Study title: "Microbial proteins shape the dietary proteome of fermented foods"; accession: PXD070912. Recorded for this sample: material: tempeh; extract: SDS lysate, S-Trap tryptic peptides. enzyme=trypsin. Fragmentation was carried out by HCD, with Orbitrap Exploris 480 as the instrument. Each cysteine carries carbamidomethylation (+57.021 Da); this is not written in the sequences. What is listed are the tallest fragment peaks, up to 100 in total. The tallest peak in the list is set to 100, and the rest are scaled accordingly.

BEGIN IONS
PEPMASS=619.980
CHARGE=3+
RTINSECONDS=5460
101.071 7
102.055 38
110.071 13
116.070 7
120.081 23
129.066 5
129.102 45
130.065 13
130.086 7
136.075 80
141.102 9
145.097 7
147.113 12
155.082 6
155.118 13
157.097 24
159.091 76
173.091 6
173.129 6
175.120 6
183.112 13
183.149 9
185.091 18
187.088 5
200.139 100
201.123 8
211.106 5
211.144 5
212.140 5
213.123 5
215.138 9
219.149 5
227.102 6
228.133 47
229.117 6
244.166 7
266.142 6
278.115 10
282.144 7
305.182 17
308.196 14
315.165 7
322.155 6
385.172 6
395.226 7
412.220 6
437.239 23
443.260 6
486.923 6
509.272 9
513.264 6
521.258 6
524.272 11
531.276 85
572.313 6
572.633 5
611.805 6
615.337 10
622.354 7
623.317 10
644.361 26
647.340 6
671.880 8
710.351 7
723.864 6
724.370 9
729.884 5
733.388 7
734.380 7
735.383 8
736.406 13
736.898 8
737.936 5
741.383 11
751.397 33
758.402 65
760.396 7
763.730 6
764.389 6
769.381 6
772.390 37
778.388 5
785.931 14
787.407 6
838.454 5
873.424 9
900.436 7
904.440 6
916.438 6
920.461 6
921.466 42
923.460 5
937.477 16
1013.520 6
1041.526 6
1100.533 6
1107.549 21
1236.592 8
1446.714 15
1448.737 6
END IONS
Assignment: NISPPLEWYNLPEGTK, 90%
Mods: none
Molecular formula: C86H128N20O26
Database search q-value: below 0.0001
Observed mass: 1856.918 Da
Ion assignments: a2 (200.14), y5 (531.28), immonium Y (136.08), immonium W (159.09), y7 (758.40), b2 (228.13), y1-H2O (129.10), y8 (921.47), immonium E (102.06), y13(2+) (772.39), b7 (751.40), y6 (644.36), int(SP-CO) (157.10), int(PPLE) (437.24), y9 (1107.55), int(SP) (185.09), y3 (305.18), b8 (937.48), y12 (1446.71), int(PPL) (308.20), int(IS-H2O) (183.11), y1 (147.11), y7-NH3 (741.38), int(YN) (278.12), int(PPLEW) (623.32), y12(2+) 13C (724.37), int(PL-CO) (183.15), b5 (509.27), y10 (1236.59), int(IS) (201.12), y2-NH3(2+) (116.07), b3 (315.17), int(SPP) (282.14), y1-NH3 (130.09), b7-NH3 (734.38), b6 (622.35), b7-H2O (733.39), int(ISPP) (395.23), b9 (1100.53), y12(2+) (723.86), b8-NH3 (920.46), int(PE) (227.10), y5-H2O (513.26), y5(2+) (266.14), b4 (412.22), y8-NH3 (904.44), int(IS-CO) (173.13), int(PEGT) (385.17), int(PL) (211.14), b2-NH3 (211.11)